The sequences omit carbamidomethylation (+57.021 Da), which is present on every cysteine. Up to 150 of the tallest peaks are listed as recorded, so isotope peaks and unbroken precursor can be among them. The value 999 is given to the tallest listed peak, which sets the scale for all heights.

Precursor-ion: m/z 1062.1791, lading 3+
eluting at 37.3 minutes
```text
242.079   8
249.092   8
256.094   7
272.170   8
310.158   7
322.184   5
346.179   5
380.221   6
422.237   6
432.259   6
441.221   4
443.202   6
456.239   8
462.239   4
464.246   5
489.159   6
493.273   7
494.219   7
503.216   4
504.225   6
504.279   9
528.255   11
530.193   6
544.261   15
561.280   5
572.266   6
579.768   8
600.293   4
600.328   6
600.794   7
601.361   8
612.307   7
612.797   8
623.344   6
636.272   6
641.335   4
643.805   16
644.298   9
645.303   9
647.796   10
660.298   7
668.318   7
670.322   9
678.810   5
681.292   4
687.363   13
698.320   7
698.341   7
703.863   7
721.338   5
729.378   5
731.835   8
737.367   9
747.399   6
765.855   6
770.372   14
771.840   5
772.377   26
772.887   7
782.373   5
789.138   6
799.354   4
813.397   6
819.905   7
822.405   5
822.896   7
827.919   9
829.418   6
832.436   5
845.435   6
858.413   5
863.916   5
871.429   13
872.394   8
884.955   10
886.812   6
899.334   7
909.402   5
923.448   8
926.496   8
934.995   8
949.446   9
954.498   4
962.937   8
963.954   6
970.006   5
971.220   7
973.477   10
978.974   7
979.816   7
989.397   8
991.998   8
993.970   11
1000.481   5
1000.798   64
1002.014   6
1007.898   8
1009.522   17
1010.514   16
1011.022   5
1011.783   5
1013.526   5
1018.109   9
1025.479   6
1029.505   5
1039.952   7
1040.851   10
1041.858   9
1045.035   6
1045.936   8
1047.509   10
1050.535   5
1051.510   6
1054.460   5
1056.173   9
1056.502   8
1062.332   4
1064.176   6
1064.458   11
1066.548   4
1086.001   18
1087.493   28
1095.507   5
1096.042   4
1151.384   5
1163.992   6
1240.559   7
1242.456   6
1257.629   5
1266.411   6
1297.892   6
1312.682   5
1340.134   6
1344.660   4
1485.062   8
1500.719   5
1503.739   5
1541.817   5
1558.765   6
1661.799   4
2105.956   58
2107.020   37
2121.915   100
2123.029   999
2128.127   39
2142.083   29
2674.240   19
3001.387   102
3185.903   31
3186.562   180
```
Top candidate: LAPGTAYAHIAM[Oxidation]EQAIADSGLSETELSHER
Assignment confidence: long shot
Could also be: LAPGTAYAHIAM[Oxidation]EQAIADSGLSETEISHER (long shot)
Mass alone cannot separate the I and L versions.
Marked peaks for the first candidate:
mz,ion
422.237,b5-H2O
441.221,y3
493.273,b6-H2O
528.255,y4
544.261,y9^2
600.794,y10^2
641.335,y5
721.338,y13-H2O^2
765.855,y14^2
770.372,y6
813.397,y15-H2O^2
822.405,y15^2
827.919,b16^2
871.429,y7
1000.481,y8
1040.851,precursor-CH4SO^3
1056.173,precursor-H2O^3
1056.502,precursor-H2O^3 iso1
1066.548,b11
1087.493,y9
1095.507,y20^2
1240.559,y11-NH3
1257.629,y11
1344.660,y12
1500.719,y28^2
2674.240,y24

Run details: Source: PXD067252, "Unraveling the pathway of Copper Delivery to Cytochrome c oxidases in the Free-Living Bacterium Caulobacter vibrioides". Taxonomy: Caulobacter vibrioides NA1000. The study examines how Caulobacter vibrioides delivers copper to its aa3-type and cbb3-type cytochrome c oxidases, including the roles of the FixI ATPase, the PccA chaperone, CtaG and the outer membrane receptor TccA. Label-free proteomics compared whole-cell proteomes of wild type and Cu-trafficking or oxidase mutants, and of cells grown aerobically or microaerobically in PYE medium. Sample conditions: strain: NA1000; material: whole cells. The proteins had been digested by trypsin. The measurements were made on timsTOF Pro.